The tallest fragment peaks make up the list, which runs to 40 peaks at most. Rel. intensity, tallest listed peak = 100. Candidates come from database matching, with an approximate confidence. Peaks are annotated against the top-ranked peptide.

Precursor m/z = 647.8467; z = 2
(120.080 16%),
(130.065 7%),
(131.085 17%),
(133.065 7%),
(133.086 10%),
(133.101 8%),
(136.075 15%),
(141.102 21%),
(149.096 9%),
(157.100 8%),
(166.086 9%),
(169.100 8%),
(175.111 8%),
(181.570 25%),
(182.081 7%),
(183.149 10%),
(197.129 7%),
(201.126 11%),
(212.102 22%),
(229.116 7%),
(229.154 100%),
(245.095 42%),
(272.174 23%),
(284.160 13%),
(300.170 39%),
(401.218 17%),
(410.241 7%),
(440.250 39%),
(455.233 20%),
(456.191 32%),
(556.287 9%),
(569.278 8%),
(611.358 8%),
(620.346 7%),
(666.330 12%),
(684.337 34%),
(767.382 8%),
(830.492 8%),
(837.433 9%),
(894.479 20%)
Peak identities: y(2) +PL at 229.154, y(4) +PN at 440.250, y(6) +PM(ox) at 684.337, y(8) +PL at 894.479, b(2) +LW at 300.170, b(3) +T at 401.218, b(5) +PL at 611.358, b(7)-H2O at 837.433, a(2) at 272.174, internal-PN at 212.102, internal-PM(ox) at 245.095, internal-PLPM(ox) at 455.233, internal-PM(ox)PN at 456.191, internal-PLPM(ox)PN at 666.330
Suggested sequence: LWTPLPM(ox)PNPL (prob. 99%)
Modified residues: oxidation on M7 | Theoretical neutral mass: 1293.6791 Da | Precursor error: -0.2 ppm | Cleavages seen: 5 of 10 | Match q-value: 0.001 | Protein: NADH-ubiquinone oxidoreductase chain 1 (MT-ND1, P03886) | Residues the ladder does not order: L1-W2, P4-L5, P6-M7, P8-N9, P10-L11

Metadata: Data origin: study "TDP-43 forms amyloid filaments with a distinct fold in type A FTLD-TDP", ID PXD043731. The analysed material came from Homo sapiens. Protein digestion was performed with chymotrypsin. Setup: Orbitrap Eclipse, HCD.